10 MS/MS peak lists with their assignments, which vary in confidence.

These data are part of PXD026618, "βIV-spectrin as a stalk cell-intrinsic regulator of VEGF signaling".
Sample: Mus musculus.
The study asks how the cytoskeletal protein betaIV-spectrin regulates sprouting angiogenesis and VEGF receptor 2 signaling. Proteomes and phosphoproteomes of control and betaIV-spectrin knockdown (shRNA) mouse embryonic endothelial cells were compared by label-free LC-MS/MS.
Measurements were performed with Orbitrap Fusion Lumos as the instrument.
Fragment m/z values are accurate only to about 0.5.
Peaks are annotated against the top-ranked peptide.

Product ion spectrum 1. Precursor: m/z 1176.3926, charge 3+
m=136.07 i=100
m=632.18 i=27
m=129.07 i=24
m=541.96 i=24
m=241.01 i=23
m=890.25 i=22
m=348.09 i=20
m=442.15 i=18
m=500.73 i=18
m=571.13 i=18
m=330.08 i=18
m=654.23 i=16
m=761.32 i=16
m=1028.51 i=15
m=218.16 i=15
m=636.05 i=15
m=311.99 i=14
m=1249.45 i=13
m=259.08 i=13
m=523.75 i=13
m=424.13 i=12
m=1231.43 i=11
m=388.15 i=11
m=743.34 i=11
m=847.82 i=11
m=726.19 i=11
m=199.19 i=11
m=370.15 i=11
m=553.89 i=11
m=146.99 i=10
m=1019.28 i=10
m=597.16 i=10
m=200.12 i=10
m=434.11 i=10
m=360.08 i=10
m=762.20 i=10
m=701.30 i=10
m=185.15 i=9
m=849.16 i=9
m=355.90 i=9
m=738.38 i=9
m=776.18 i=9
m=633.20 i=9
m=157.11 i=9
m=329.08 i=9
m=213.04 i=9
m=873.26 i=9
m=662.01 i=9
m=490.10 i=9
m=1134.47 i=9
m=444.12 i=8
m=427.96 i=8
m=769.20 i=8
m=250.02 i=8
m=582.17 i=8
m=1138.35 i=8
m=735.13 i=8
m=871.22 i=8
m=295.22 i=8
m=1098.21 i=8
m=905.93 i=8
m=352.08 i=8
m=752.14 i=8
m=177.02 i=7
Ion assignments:
- 129.07: y(1)-H2O+
- 146.99: y(1)+
- 157.11: a(2)+ or b(3)++
- 185.15: b(2)+
- 218.16: y(2)+
- 295.22: b(3)-H2O+
- 329.08: y(3)-H2O+
- 330.08: y(3)-NH3+
- 424.13: b(4)-H2O+
- 434.11: y(4)+
- 442.15: b(4)+
- 571.13: b(5)+
- 632.18: y(6)-H3PO4+
- 633.20: y(6)-H3PO4+ M+1
- 761.32: y(7)-H3PO4+
- 762.20: y(7)-H3PO4+ M+1
- 769.20: b(7)-H3PO4+
- 849.16: b(7)-H2O+
- 890.25: y(8)-H3PO4+
- 1019.28: y(9)-H3PO4+
- 1134.47: y(10)-H3PO4+
- 1249.45: y(11)-H3PO4+
Putative IDs:
- IAKEEES(+79.97)EEES(+79.97)NEEEEEDDEEES(+79.97)ESEAK: 0.85
- IAKEEES(+79.97)EEES(+79.97)NEEEEEDDEEESES(+79.97)EAK: 0.10
The doubt is over which residue is modified.

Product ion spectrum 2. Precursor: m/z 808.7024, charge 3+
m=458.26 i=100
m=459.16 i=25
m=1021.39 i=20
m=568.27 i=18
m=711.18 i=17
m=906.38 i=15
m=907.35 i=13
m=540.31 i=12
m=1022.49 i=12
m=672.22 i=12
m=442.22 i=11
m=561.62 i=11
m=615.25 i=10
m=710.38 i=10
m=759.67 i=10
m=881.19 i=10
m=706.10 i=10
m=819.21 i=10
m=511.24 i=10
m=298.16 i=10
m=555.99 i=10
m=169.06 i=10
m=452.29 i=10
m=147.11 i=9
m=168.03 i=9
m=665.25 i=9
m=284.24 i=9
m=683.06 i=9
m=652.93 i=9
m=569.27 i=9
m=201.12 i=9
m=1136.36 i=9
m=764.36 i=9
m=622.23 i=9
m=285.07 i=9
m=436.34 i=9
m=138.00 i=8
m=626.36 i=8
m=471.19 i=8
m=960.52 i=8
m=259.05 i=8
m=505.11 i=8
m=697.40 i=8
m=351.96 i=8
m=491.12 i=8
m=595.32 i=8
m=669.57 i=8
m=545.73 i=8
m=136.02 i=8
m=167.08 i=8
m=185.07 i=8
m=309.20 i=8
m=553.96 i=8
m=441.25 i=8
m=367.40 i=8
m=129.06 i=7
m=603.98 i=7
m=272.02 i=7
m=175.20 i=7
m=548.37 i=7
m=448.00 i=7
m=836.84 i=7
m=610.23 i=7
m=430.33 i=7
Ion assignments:
- 129.06: a(1)+
- 175.20: y(1)+
- 458.26: y(4)+
- 459.16: y(4)+ M+1
- 511.24: b(10)-H3PO4++ or y(9)++
- 540.31: a(5)+
- 568.27: b(5)+
- 569.27: b(5)+ M+1
- 652.93: y(12)++ or b(13)-H3PO4++
- 665.25: b(6)+
- 672.22: y(6)+
- 710.38: b(14)-H3PO4++
- 819.21: y(7)+
- 906.38: y(8)+
- 1136.36: y(10)+
Putative IDs:
- RKPSVPDTAS(+79.97)PADDSFVDPGER as its M+1 isotope: 0.90
- RKPSVPDT(+79.97)ASPADDSFVDPGER as its M+1 isotope: 0.10
The doubt is over which residue is modified.

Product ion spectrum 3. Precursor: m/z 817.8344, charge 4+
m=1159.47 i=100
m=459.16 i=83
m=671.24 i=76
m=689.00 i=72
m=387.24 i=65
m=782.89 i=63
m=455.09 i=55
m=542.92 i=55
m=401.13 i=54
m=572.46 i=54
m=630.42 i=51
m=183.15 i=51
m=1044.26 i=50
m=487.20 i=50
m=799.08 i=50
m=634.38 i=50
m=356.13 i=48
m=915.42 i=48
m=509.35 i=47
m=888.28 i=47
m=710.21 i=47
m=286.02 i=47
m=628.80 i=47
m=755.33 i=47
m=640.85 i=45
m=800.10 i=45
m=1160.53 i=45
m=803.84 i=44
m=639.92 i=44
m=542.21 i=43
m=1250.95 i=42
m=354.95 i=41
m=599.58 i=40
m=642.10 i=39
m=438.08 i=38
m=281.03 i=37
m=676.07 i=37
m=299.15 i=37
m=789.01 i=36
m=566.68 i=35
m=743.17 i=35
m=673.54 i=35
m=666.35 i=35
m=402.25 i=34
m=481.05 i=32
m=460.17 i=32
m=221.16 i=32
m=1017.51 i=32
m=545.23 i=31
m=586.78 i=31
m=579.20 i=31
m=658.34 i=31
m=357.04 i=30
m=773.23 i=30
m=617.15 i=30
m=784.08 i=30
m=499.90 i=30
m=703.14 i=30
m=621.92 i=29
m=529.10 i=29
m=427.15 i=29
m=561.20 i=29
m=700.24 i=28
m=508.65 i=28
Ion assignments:
- 286.02: b(2)+
- 387.24: b(6)++
- 401.13: b(3)+
- 459.16: y(4)+
- 460.17: y(4)+ M+1
- 509.35: b(8)++
- 529.10: b(4)+
- 566.68: b(9)++
- 671.24: y(6)+
- 773.23: b(6)+
- 803.84: b(13)++
- 915.42: y(8)+
- 1159.47: y(10)+
- 1160.53: y(10)+ M+1
Putative IDs:
- REDKEDEDDEDDDVS(+79.97)HVDEEDVLGVQR as its M+1 isotope: 0.99

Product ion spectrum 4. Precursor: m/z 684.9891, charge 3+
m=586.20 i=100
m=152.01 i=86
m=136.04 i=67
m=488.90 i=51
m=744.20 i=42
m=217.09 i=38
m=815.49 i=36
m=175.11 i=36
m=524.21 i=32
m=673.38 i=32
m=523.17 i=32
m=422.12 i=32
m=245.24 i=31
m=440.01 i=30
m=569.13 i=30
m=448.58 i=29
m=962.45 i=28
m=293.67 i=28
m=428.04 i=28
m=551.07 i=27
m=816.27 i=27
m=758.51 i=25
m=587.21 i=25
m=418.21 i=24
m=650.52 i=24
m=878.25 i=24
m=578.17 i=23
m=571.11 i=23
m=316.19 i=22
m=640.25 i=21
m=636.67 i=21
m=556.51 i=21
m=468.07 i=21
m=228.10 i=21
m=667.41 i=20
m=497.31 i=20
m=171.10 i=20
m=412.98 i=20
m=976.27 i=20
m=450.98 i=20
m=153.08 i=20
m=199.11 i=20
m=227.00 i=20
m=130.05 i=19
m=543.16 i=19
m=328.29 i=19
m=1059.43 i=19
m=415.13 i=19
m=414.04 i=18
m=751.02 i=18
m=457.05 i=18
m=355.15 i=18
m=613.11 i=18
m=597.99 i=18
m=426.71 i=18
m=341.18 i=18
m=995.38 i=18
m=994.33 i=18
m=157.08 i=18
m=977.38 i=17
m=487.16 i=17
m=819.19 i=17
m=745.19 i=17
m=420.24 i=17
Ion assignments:
- 157.08: y(1)-H2O+
- 175.11: y(1)+
- 245.24: y(5)++
- 418.21: y(4)+
- 422.12: b(4)-H2O+
- 440.01: b(4)+
- 488.90: y(5)+ or b(8)-H2O++
- 497.31: b(9)-H3PO4++
- 569.13: y(6)-NH3+ or b(5)-H2O+
- 586.20: y(6)+
- 673.38: y(7)+
- 744.20: y(8)+
- 745.19: y(8)+ M+1
- 758.51: y(15)-H3PO4++
- 815.49: y(9)+
- 962.45: y(10)+
- 994.33: b(8)+
- 1059.43: y(11)+
Putative IDs:
- RPVSFPET(+79.97)PFAASPAGADR: 0.70
- RPVS(+79.97)FPETPFAASPAGADR: 0.30
The doubt is over which residue is modified.

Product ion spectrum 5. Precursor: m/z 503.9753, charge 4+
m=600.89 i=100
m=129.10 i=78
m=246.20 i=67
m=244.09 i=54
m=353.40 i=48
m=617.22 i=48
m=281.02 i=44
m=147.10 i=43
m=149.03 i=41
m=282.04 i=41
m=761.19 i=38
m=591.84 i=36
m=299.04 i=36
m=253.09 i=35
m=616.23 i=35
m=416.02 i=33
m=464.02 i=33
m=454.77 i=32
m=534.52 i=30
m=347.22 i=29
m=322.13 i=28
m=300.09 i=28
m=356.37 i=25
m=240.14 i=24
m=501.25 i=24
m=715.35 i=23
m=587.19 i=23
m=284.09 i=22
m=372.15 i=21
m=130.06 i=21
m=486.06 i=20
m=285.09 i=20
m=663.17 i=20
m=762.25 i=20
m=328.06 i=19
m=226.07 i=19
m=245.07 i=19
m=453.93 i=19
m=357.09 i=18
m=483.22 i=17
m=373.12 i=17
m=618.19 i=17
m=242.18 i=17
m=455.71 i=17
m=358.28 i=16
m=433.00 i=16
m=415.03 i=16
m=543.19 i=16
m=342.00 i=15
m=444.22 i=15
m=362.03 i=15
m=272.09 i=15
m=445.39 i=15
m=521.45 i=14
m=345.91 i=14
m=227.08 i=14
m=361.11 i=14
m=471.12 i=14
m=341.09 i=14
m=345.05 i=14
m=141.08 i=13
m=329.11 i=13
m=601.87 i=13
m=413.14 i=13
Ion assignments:
- 129.10: a(1)+ or y(1)-H2O+
- 147.10: y(1)+
- 226.07: y(2)-H2O+
- 244.09: y(2)+
- 372.15: y(3)+
- 471.12: b(4)+
- 483.22: y(4)-H2O+
- 501.25: y(4)+
- 543.19: b(10)-H3PO4++
- 600.89: b(11)-H3PO4++ or y(11)-H3PO4++
- 616.23: y(5)+
- 715.35: y(6)+ or b(6)+
Putative IDs:
- REGKEDEAS(+79.97)TDVDEKPK: 0.65
- REGKEDEAST(+79.97)DVDEKPK: 0.35
The doubt is over which residue is modified.

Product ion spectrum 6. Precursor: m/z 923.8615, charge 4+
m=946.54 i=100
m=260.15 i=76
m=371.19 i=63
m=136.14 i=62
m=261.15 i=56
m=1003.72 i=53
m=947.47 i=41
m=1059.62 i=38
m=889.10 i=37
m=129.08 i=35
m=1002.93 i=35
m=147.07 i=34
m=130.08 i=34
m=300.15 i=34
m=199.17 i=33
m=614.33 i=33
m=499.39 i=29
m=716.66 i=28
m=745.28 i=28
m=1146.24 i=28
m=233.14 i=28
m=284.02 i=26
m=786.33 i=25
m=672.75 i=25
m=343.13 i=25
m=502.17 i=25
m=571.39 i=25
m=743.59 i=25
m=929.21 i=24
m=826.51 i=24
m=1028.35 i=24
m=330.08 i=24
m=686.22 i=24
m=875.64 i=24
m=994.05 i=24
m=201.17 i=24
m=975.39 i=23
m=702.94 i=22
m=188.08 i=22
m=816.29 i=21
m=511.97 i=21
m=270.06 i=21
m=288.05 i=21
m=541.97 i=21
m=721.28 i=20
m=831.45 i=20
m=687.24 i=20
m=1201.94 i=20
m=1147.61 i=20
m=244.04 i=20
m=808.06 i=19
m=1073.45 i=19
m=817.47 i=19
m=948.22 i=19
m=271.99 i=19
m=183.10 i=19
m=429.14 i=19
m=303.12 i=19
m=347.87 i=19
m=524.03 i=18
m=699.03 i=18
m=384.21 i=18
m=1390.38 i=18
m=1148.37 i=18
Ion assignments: none made
Putative IDs: none found

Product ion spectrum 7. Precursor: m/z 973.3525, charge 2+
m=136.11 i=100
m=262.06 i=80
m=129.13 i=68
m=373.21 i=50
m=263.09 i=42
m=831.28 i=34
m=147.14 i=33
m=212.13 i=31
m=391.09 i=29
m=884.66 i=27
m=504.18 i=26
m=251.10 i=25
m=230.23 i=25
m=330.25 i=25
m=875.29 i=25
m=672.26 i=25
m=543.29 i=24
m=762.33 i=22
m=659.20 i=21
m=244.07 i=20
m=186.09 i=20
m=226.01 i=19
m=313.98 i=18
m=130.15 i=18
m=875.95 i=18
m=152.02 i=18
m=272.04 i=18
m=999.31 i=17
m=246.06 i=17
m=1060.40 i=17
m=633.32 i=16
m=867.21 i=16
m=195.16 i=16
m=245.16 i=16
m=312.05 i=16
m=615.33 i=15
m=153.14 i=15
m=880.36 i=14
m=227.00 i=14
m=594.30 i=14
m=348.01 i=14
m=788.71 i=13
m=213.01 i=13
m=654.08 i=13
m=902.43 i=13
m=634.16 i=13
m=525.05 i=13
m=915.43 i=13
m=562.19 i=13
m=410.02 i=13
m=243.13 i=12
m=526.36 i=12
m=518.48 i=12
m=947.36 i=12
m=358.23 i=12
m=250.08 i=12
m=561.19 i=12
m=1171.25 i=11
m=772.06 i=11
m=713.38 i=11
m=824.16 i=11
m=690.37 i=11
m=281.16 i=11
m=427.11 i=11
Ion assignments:
- 129.13: y(1)-H2O+
- 147.14: y(1)+
- 212.13: b(2)-H2O+
- 230.23: b(2)+
- 244.07: y(2)-H2O+
- 262.06: y(2)+
- 391.09: y(3)+
- 504.18: y(4)+
- 561.19: b(5)-H3PO4+
- 633.32: y(5)+
- 659.20: b(5)+
- 690.37: b(6)-H3PO4+
- 762.33: y(6)+
- 831.28: y(7)-H3PO4+
- 902.43: b(7)+
- 999.31: b(8)-H2O+
- 1060.40: y(9)-H3PO4+
Putative IDs:
- KTS(+79.97)FDENDS(+79.97)EELEDK: 0.85
- KT(+79.97)SFDENDS(+79.97)EELEDK: 0.15
The doubt is over which residue is modified.

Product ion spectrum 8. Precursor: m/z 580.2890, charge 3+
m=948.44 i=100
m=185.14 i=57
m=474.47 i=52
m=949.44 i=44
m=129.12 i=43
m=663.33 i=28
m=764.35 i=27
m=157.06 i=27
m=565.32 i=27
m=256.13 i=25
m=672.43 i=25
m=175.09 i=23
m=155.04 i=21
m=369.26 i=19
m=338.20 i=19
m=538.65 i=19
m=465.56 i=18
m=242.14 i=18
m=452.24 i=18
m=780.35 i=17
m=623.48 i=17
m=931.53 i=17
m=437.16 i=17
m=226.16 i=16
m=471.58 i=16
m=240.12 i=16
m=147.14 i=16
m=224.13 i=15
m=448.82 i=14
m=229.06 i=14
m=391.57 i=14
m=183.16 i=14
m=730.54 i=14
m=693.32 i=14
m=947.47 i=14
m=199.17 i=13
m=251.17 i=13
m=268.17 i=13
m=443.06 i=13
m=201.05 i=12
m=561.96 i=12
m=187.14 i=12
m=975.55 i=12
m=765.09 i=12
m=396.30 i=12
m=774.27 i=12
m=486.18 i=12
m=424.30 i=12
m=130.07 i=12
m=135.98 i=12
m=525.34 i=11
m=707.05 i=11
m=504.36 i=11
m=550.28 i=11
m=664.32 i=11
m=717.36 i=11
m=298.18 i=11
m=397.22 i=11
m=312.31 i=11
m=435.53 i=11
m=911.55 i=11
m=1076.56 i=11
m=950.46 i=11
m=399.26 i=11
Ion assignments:
- 135.98: Y immonium
- 157.06: y(1)-H2O+
- 175.09: y(1)+
- 201.05: a(2)+
- 229.06: b(2)+
- 298.18: b(3)-H3PO4+
- 338.20: y(2)+
- 396.30: b(7)++
- 437.16: y(3)+
- 452.24: b(5)-H3PO4+
- 474.47: y(8)++ or b(10)-H3PO4++
- 550.28: b(5)+
- 565.32: y(4)+
- 663.33: b(6)+ or y(12)-H2O++
- 672.43: y(12)++
- 693.32: y(5)+
- 707.05: y(13)-H3PO4++
- 764.35: y(14)-H3PO4++
- 780.35: y(6)+
- 948.44: y(8)+
- 949.44: y(8)+ M+1
- 1076.56: y(9)+
Putative IDs:
- IDS(+79.97)PGLKPASQQVYR: 0.99

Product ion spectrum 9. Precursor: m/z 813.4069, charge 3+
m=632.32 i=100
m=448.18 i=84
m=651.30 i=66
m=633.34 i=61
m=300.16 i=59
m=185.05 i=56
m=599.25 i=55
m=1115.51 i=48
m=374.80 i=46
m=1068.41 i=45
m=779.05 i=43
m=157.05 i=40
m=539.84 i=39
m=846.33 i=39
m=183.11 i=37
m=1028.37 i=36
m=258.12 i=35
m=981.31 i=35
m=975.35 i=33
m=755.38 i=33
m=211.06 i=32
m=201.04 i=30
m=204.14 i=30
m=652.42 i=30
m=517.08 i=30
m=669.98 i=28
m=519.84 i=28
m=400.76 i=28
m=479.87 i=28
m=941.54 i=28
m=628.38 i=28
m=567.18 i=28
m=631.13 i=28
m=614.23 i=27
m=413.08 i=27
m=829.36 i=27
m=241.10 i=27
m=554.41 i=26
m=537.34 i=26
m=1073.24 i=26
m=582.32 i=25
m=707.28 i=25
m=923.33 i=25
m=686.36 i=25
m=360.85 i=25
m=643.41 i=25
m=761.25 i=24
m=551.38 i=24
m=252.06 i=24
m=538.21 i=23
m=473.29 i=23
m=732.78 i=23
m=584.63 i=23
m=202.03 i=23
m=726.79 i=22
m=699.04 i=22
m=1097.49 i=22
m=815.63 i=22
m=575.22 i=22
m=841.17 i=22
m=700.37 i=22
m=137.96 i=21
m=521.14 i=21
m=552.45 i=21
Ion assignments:
- 204.14: y(2)+
- 241.10: b(2)-NH3+
- 258.12: b(2)+
- 374.80: b(8)-H3PO4++
- 448.18: y(4)+
- 537.34: b(10)++
- 582.32: b(6)+
- 614.23: y(6)-H2O+
- 632.32: y(6)+
- 651.30: b(7)-H3PO4+
- 652.42: b(7)-H3PO4+ M+1
- 829.36: b(8)-NH3+
- 846.33: b(8)+
- 981.31: y(9)+
- 1068.41: y(10)+
- 1097.49: b(22)-H3PO4++
Putative IDs:
- TRPGAVS(+79.97)PLNSPLSTTFPSPFGK: 0.95
- TRPGAVSPLNS(+79.97)PLSTTFPSPFGK: 0.05
The doubt is over which residue is modified.

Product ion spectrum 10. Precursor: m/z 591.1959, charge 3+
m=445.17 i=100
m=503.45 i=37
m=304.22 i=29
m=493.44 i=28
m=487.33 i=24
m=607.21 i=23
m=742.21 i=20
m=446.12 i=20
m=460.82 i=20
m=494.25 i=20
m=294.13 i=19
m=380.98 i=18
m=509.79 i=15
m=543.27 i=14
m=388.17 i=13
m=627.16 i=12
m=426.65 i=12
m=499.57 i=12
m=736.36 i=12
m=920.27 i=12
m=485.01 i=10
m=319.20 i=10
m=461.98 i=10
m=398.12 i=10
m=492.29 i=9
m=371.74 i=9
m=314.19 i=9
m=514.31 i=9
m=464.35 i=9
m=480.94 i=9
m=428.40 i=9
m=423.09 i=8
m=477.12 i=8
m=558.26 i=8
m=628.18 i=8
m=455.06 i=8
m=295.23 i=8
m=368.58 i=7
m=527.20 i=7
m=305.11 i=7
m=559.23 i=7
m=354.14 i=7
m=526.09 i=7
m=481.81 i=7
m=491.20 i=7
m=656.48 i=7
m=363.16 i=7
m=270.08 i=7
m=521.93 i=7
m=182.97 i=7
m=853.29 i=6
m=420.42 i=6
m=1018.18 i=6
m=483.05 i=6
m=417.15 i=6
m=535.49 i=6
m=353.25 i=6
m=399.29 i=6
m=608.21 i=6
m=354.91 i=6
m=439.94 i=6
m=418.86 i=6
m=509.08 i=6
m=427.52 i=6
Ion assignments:
- 294.13: b(2)+
- 304.22: b(5)-H3PO4++
- 319.20: y(3)+
- 353.25: b(5)++
- 363.16: y(7)-H3PO4++
- 368.58: b(6)-H3PO4++
- 388.17: y(4)-H3PO4+
- 423.09: b(3)+
- 445.17: y(5)-H3PO4+
- 446.12: y(5)-H3PO4+ M+1
- 460.82: y(8)-H2O++
- 492.29: b(4)-H3PO4+
- 509.79: b(8)-H3PO4++
- 514.31: b(12)+++
- 543.27: y(5)+
- 558.26: y(6)-H3PO4+
- 607.21: b(5)-H3PO4+
- 608.21: b(5)-H3PO4+ M+1
- 656.48: y(6)+
- 736.36: b(6)-H3PO4+
Putative IDs:
- RHES(+79.97)DEDS(+79.97)LGS(+79.97)SGR: 0.55
- RHES(+79.97)DEDS(+79.97)LGSS(+79.97)GR: 0.40
The doubt is over which residue is modified.